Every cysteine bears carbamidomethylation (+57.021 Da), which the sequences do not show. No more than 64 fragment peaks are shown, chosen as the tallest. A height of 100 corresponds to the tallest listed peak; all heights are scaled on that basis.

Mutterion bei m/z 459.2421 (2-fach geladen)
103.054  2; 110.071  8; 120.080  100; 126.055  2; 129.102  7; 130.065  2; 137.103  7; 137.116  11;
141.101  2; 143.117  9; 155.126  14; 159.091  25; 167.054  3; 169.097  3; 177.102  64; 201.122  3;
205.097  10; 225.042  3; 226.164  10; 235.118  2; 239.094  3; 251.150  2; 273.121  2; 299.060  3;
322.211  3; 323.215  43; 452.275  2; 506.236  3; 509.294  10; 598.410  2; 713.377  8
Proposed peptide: GFGFWPAK[+8.0142]
Confidence in the match: 99%
Other possibilities: n/a
PTMs: a heavy SILAC label on K8
Molecular formula: C41[13C]6H60N8[15N]2O9
Calculated mass: 916.4687 Da
Explained intensity: 82%
From protein: Zinc finger MYND domain-containing protein 11 (ZMYND11, Q15326)
Residues the ladder does not order: G1-F2, G3-F4
Peak labels: immonium F 120.080, a2 177.102, y3 323.215, immonium W 159.091, y1 155.126, y1-H2O 137.116, b2 205.097, y2 226.164, y4 509.294, y6 713.377, internal PA 169.097, internal PA-CO 141.101

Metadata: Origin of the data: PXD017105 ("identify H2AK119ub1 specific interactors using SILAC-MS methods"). The origin of the sample is Homo sapiens. The sample: strain: HEK293T; material: nuclear extract pull-down; extract: mononucleosome pull-down, in-gel digest; bait: H2AK119ub1 mononucleosome and unmodified H2A mononucleosome mixed. Proteolysis was carried out with trypsin. MS instrument: Q Exactive | fragmentation: HCD.